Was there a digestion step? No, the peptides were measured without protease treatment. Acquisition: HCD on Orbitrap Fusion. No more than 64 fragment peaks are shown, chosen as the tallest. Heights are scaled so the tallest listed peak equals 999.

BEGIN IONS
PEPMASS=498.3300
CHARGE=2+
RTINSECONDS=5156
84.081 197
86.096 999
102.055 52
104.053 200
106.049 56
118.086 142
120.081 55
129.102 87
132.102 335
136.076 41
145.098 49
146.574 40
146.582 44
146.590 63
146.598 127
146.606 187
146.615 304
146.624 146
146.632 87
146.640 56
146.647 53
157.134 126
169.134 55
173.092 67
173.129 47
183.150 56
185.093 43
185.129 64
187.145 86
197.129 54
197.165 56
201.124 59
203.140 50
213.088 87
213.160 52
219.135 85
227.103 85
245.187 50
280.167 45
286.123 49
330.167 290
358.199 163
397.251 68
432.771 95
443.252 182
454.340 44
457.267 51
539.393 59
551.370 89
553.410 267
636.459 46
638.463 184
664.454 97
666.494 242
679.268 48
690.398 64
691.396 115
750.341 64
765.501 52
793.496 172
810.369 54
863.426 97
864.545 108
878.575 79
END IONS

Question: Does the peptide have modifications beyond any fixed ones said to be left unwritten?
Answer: None.

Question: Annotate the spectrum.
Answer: immonium K-NH3 = 84.081 | immonium L/I = 86.096 | y1 = 118.086 | y3 = 330.167 | y4 = 443.252 | b4 = 454.340 | b5 = 553.410 | b6 = 666.494 | b8 = 878.575

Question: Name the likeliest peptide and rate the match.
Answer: KLVLVLPDV (prob. 99%)

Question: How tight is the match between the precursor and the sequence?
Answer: Calculation gives m/z 498.3286, hence an error of +2.8 ppm.